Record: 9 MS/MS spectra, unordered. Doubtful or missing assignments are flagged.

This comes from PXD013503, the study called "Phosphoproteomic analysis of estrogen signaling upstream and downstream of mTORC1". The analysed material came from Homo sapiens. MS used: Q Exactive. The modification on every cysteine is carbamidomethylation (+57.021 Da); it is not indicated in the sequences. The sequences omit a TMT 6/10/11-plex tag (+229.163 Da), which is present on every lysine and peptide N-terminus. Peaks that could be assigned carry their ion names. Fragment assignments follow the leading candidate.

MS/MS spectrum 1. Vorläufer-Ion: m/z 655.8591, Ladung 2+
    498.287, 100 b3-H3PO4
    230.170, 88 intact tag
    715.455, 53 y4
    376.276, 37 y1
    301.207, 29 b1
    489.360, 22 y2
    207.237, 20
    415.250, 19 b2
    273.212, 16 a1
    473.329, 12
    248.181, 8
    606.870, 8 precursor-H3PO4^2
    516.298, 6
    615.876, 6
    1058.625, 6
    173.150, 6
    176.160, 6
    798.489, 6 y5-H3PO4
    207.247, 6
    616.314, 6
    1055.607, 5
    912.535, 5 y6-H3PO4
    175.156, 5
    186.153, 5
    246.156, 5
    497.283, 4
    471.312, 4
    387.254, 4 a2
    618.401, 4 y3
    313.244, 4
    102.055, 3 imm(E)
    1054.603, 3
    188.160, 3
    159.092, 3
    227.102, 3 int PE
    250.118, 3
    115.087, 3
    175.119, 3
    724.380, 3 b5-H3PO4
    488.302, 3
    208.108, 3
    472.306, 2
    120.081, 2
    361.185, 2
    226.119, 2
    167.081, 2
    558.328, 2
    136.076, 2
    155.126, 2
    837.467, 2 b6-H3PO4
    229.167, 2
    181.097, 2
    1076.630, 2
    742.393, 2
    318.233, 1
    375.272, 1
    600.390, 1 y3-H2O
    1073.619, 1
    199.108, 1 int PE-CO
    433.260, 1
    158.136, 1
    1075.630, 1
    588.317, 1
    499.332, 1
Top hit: ANT[+79.9663]PELK, probability 0.99
Intensity explained: 70%; Cleavages seen: 6 of 6

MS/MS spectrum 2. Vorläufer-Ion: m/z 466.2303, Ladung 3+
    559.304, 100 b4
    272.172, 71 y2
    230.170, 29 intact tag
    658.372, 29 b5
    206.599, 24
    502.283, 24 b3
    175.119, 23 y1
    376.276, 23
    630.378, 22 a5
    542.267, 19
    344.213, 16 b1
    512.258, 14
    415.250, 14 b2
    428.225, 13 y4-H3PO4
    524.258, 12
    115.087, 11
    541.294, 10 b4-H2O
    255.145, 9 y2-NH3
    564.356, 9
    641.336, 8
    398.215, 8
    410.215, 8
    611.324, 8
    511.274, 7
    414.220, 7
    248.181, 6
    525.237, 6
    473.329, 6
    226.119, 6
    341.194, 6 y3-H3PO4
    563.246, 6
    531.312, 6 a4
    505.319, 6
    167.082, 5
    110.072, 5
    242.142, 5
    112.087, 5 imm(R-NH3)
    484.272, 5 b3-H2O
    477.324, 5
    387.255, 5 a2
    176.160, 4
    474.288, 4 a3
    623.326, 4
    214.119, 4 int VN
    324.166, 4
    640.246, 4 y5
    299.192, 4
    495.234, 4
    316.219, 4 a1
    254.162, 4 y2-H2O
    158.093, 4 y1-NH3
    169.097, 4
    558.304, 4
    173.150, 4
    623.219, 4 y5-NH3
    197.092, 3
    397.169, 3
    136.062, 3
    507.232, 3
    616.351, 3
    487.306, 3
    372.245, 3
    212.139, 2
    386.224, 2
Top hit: NASGVVNSS[+79.9663]PR, probability 0.98
Intensity explained: 60%; Cleavages seen: 8 of 10

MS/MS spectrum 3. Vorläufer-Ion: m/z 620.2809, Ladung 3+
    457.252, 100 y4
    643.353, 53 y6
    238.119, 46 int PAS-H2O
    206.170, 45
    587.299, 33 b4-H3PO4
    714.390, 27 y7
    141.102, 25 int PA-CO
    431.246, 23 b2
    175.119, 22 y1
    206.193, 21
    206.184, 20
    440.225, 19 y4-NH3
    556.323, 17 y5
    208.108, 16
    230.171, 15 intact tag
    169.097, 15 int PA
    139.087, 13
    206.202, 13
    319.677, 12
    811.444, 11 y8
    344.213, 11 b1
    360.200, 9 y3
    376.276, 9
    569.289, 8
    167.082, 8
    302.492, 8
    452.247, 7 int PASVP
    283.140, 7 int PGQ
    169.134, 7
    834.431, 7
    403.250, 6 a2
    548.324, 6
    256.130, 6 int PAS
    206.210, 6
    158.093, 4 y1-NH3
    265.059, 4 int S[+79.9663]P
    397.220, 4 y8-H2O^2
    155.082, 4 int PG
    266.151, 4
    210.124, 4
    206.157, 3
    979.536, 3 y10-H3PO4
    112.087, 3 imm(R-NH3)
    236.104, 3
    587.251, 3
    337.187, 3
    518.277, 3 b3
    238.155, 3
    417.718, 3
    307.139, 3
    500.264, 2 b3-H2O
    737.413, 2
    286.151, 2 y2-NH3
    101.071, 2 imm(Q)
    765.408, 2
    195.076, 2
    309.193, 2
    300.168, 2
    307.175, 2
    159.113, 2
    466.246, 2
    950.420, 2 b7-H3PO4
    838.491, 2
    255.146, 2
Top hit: NSSS[+79.9663]PVS[+79.9663]PASVPGQR, probability 0.95
Intensity explained: 66%; Cleavages seen: 10 of 14

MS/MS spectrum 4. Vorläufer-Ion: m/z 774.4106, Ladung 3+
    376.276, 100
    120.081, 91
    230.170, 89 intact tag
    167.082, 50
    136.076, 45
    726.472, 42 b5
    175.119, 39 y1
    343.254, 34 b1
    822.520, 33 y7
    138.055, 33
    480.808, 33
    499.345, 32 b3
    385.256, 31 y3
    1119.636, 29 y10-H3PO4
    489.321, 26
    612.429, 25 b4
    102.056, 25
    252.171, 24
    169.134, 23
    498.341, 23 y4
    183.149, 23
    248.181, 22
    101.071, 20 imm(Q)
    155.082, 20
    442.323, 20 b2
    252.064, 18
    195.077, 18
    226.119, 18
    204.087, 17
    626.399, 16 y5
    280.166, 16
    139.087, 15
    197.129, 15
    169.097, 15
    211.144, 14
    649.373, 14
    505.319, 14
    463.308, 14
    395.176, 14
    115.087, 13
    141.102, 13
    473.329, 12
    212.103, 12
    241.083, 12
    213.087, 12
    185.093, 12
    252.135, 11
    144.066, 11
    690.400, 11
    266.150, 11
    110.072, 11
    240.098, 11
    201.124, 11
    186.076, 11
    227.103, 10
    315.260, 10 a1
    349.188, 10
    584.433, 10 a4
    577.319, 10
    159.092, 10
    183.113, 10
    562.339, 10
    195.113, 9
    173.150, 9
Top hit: LVGLNLS[+79.9663]PPMS[+79.9663]PVQLPLR selected as M+1, probability 0.99
Intensity explained: 32%; Cleavages seen: 10 of 17

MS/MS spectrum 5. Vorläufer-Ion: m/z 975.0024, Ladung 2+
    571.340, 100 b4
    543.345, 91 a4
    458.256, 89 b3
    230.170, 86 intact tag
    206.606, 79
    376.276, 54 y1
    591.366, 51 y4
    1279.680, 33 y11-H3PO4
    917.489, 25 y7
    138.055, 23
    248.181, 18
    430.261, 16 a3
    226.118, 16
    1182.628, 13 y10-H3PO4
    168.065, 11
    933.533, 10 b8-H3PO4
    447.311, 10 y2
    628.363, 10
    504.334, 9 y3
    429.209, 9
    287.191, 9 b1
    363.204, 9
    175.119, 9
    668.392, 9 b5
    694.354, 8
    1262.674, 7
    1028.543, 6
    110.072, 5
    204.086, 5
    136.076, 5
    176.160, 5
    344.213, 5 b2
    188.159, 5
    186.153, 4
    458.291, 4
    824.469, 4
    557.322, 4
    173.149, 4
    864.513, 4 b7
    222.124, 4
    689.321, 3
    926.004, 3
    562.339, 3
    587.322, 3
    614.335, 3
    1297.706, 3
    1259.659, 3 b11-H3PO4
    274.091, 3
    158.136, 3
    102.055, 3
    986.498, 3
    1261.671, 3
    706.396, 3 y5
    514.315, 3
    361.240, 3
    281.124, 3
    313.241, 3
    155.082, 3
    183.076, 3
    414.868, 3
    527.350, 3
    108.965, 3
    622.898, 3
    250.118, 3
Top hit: GGNLPPVS[+79.9663]PNDSGAK selected as M+1, probability 0.99
Intensity explained: 66%; Cleavages seen: 12 of 14

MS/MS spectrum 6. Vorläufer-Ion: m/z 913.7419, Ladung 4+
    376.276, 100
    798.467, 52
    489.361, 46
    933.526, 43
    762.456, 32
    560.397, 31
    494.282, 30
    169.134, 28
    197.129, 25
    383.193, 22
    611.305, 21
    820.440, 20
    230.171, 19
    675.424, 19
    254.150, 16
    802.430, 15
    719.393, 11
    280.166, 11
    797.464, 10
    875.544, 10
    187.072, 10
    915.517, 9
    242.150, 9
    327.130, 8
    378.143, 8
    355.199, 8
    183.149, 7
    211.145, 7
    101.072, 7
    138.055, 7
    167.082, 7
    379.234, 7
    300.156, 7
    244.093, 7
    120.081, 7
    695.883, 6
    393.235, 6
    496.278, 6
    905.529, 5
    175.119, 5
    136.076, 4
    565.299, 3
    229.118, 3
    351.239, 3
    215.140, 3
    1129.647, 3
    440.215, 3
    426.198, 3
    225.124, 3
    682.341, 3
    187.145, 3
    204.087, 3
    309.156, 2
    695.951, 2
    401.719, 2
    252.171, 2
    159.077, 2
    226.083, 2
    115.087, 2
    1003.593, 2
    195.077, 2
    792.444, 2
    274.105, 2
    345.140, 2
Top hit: none found

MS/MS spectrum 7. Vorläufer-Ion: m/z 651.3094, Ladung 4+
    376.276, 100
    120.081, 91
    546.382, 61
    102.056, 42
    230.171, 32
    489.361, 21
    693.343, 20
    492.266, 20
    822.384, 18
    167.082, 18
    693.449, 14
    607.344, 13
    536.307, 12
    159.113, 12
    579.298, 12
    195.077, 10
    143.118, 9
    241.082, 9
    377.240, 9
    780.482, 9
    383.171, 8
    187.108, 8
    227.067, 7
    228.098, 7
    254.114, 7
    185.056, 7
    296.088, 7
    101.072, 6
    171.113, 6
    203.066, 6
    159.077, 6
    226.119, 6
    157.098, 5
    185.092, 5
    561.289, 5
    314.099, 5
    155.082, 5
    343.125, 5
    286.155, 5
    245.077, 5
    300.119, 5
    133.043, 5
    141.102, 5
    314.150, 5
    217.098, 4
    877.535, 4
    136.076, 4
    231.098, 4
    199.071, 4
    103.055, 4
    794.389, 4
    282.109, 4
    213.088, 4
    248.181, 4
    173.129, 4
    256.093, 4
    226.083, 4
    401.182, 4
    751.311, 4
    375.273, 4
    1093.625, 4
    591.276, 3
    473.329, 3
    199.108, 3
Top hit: none found

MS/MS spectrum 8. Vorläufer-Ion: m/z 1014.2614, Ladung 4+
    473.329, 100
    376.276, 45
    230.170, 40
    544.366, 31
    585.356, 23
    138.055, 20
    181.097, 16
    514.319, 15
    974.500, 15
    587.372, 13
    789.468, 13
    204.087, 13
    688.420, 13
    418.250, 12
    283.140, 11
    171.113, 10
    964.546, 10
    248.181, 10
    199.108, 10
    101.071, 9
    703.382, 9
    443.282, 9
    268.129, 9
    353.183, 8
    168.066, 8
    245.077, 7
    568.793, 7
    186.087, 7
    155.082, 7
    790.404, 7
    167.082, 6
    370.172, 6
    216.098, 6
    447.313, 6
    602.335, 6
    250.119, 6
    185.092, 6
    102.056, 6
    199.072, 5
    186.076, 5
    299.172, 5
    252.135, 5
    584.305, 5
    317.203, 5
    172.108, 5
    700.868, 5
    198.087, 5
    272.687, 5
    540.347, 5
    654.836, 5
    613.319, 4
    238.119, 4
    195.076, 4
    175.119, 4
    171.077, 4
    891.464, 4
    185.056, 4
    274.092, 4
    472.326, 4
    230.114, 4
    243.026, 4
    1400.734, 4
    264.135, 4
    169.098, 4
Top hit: no peptide assigned

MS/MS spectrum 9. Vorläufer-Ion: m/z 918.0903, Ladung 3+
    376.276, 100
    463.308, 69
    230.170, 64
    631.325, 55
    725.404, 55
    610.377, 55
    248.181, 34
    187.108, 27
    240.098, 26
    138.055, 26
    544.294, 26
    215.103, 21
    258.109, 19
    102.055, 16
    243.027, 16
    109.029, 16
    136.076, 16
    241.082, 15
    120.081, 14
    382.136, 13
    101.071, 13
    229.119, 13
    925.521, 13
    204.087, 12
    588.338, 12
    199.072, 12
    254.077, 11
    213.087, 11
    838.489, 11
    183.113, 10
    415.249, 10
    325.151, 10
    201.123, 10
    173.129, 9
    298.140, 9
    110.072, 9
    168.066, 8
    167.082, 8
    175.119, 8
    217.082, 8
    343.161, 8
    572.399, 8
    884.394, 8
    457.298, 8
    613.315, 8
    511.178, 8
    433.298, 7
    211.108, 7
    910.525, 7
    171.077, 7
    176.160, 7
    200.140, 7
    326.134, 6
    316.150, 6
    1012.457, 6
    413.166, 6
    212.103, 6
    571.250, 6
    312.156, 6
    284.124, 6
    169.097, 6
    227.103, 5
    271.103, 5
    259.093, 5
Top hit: unidentified